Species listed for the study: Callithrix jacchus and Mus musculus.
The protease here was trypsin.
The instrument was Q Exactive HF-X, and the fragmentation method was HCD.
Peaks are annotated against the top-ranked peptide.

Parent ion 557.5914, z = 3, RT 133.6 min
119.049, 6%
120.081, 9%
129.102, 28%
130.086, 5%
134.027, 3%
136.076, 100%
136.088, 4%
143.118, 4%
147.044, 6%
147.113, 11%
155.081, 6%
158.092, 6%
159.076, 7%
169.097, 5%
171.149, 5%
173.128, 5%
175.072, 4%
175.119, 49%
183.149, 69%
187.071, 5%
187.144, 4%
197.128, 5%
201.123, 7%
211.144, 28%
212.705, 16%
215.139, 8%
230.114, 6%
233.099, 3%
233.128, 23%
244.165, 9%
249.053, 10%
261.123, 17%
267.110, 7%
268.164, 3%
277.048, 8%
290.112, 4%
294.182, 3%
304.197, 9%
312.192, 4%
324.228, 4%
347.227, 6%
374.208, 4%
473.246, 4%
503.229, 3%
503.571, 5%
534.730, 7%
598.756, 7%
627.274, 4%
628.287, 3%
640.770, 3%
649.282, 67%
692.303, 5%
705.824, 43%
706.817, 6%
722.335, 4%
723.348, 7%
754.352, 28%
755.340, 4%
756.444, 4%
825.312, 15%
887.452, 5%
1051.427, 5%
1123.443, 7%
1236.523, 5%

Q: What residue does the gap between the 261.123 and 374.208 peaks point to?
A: The two peaks differ by 113.085; this matches leucine or isoleucine (L/I), residue mass 113.084.

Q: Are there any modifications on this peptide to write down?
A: Yes. To report: carboxymethylation on C10.

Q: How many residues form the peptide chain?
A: It contains 14 residues.

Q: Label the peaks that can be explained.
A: 136.076 is imm(Y), 155.081 is internal PG, 158.092 is y1-NH3, 175.119 is y1, 183.149 is internal PI-CO, 187.144 is internal IT-CO, 197.128 is internal IT-H2O, 211.144 is internal PI, 215.139 is internal IT, 230.114 is internal TQ, 233.128 is a2, 261.123 is b2, 294.182 is internal PIT-H2O, 312.192 is internal PIT, 374.208 is b3, 473.246 is internal TQSR, 534.730 is y9++, 598.756 is y10++, 640.770 is y11-NH3++, 649.282 is y11++, 705.824 is y12++, 754.352 is y13++, 825.312 is y7, 1051.427 is y9-NH3

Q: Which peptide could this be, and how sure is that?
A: YPITQSRPGC(cm)YGDR
Assignment confidence: 99%

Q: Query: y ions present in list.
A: y1, y7, y9, y10, y11, y12 and y13.